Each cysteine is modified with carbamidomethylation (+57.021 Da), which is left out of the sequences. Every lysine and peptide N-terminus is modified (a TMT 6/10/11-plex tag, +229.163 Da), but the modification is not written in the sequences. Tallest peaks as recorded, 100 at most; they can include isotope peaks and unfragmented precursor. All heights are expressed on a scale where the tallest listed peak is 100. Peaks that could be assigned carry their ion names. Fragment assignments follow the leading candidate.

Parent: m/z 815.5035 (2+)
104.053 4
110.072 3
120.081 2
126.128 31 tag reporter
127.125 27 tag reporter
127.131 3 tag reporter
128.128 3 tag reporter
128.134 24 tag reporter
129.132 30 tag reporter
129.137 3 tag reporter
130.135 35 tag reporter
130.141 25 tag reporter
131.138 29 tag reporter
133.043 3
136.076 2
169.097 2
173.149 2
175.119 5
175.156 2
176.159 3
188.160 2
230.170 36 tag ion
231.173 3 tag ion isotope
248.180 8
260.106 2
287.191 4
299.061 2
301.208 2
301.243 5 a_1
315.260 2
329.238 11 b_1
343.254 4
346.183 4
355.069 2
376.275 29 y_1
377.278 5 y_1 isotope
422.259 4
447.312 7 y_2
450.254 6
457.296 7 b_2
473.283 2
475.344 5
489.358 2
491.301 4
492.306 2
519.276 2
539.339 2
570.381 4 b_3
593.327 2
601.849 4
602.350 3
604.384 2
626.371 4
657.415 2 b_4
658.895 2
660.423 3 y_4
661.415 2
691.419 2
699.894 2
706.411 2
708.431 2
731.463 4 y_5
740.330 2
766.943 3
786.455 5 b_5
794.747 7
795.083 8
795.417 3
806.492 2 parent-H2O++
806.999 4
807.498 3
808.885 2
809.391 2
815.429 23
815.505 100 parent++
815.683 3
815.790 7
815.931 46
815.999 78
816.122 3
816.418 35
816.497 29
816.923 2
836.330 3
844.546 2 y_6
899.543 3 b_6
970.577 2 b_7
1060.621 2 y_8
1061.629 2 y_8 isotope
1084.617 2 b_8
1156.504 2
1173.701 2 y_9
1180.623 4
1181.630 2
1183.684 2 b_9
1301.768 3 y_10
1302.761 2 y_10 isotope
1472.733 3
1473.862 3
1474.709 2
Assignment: VQLSEIANVAK (0.99)
Formula: C67[13C]8H130N16[15N]2O21
Bond coverage: 10 of 10
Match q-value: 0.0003
Measured neutral mass: 1628.992 Da
Order not fixed by the main ion series: none

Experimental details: The material is from Oceanidesulfovibrio marinus. Sample conditions: run type: fraction series; strain: CS1; material: cells. Cleaved with trypsin. Spectra were acquired by HCD fragmentation; the instrument was Q Exactive Plus.